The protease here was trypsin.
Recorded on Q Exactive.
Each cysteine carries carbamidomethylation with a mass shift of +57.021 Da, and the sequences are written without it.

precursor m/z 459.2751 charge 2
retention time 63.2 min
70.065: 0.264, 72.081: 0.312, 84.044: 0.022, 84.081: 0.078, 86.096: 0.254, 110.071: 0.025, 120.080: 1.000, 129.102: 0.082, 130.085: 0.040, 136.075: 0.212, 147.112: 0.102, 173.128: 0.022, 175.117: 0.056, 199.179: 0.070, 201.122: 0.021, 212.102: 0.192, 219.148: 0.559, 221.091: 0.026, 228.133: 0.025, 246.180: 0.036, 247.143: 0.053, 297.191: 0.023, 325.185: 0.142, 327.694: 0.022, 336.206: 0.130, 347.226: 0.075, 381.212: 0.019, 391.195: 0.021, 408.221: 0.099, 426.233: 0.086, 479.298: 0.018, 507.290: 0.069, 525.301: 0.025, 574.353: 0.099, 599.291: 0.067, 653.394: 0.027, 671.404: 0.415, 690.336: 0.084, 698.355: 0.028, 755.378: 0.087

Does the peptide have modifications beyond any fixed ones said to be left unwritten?
No modification to report.

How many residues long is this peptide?
Peptide length = 8 residues.

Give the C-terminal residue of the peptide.
Lysine (K).

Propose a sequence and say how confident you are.
FVPNLTVK, probability 0.98

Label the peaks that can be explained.
120.080 imm. F, 219.148 a2, 671.404 y6, 72.081 imm. V, 70.065 imm. P, 86.096 imm. L/I, 212.102 int. PN, 325.185 int. PNL, 336.206 y6²⁺, 147.112 y1, 574.353 y5, 426.233 int. PNLT, 129.102 y1-H2O, 84.081 imm. K-NH3, 347.226 y3, 247.143 b2, 130.085 y1-NH3, 246.180 y2, 653.394 y6-H2O, 525.301 int. PNLTV, 228.133 int. NL, 327.694 y6-NH3²⁺, 173.128 int. TV-CO, 201.122 int. TV

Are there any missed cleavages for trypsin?
Missed cleavages: none.

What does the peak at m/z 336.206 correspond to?
Peak m/z 336.206 -> y6²⁺: the last 6 residues (PNLTVK), charge 2+.